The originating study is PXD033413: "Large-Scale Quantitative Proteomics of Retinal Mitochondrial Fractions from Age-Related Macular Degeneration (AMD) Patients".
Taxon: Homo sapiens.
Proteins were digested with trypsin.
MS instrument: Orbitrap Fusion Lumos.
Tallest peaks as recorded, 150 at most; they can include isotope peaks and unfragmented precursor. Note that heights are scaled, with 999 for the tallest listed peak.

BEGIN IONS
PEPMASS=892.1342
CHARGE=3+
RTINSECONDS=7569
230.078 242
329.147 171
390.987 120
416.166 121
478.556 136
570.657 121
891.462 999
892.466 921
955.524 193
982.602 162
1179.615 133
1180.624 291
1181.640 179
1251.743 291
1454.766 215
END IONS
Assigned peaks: 982.602 [y10]; 1251.743 [y13 +PTA]
Interpretation: [Gln->pyro-Glu]-QETAQISSNPPTSVPTAPALSSVIAPK 0.60